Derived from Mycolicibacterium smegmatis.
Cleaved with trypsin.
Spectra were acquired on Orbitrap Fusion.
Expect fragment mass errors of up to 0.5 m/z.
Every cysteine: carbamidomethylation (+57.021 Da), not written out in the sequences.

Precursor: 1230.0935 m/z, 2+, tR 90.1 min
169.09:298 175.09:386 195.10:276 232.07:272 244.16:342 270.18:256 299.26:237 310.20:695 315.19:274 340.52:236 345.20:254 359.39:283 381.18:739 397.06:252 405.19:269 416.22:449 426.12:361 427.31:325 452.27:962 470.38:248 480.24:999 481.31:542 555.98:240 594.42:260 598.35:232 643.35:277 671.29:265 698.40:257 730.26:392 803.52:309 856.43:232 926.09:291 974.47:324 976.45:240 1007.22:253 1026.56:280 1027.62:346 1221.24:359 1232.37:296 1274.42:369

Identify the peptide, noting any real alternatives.
- HGDAVYSEDGSTVDQQVAALLAGR, probability 99%

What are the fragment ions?
- 480.24: b5
- 452.27: a5
- 381.18: b4
- 310.20: b3
- 416.22: y4
- 730.26: b7
- 175.09: y1
- 1221.24: precursor-H2O^2+
- 974.47: b9
- 1026.56: y10
- 643.35: b6
- 195.10: b2
- 232.07: y2
- 671.29: y7
- 856.43: y17-H2O^2+

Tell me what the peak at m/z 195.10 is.
Peak at m/z 195.10, assigned b2: the first 2 residues (HG), charge 1+.

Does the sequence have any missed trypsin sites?
Zero.